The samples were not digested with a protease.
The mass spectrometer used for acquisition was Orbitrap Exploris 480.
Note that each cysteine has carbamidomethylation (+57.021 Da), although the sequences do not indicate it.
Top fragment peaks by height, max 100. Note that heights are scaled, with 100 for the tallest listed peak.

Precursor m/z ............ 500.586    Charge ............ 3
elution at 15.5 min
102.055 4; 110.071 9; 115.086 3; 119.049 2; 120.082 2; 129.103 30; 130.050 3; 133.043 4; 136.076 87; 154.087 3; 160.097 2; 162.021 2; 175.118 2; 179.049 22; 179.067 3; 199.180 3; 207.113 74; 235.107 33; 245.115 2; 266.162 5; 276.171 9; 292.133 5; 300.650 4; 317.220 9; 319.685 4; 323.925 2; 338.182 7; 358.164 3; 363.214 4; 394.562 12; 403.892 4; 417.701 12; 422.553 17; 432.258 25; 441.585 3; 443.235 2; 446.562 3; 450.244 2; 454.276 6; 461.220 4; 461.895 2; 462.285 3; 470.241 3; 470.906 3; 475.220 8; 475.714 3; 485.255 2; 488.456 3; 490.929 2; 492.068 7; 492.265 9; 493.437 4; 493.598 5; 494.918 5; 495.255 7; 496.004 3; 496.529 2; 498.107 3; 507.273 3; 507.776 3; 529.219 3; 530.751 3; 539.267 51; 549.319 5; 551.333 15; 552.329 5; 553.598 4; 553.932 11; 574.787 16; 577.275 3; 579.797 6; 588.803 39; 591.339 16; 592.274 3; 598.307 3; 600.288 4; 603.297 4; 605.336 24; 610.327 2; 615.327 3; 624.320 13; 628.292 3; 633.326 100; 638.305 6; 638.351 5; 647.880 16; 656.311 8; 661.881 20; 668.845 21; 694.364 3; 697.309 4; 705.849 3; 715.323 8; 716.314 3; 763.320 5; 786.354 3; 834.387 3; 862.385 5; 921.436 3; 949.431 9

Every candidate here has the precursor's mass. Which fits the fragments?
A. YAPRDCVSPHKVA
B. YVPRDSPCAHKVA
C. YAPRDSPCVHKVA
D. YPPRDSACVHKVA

Which one? A, YAPRDCVSPHKVA.

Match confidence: confident
Ion assignments: 633.326: y11²⁺, 136.076: immonium Y, 207.113: a2, 235.107: b2, 668.845: y12²⁺, 422.553: y11³⁺, 551.333: y5, 624.320: y11-H2O²⁺, 949.431: b8, 276.171: y5²⁺, 110.071: immonium H, 317.220: y3, 715.323: int(PRDCVS), 656.311: b11²⁺, 475.220: b8²⁺, 495.255: precursor-NH3³⁺ 13C, 454.276: y4, 763.320: b6, 494.918: precursor-NH3³⁺, 638.351: y6, 266.162: int(HK), 862.385: b7, 363.214: int(PHK), 319.685: y6²⁺, 133.043: immonium C(cam), 603.297: b5, 628.292: int(PRDCV), 529.219: int(PRDC), 462.285: int(PHKV), 705.849: b12²⁺, 592.274: b10²⁺, 450.244: int(SPHK)